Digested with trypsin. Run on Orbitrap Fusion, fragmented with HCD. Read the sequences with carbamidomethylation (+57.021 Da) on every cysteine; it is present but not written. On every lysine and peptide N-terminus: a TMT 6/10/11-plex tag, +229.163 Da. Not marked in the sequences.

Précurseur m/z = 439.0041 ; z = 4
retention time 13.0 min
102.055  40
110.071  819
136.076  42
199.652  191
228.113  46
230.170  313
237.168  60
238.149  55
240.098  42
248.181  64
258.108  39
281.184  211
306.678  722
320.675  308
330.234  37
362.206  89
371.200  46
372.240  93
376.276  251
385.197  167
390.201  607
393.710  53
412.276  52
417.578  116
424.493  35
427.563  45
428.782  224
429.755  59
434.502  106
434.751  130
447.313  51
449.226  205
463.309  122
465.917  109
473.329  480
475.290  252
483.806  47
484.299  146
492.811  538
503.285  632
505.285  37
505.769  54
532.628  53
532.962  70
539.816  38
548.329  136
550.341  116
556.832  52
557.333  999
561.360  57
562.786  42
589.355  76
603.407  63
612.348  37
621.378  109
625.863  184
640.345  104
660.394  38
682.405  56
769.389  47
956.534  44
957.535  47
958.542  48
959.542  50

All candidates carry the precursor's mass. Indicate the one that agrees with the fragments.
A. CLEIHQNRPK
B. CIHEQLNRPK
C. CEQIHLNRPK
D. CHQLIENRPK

Answer: B (CIHEQLNRPK). b and y ion matches: 12 for A, 20 for B, 11 for C and 9 for D.

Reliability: 0.99
Fragment assignments: 376.276: y1, 473.329: y2, 237.168: y2(2+), 372.240: y4(2+), 428.782: y5(2+), 492.811: y6(2+), 557.333: y7(2+), 625.863: y8(2+), 417.578: y8(3+), 682.405: y9(2+), 390.201: b1, 503.285: b2, 640.345: b3, 320.675: b3(2+), 769.389: b4, 385.197: b4(2+), 449.226: b5(2+), 505.769: b6(2+), 562.786: b7(2+), 427.563: b8(3+), 484.299: y6-17(2+), 548.329: y7-18(2+), 362.206: a1, 475.290: a2, 612.348: a3, 434.502: prec-18(4+), 434.751: prec-17(4+), 240.098: int EQ-18, 258.108: int EQ, 102.055: E immonium, 110.071: H immonium, 230.170: cleaved tag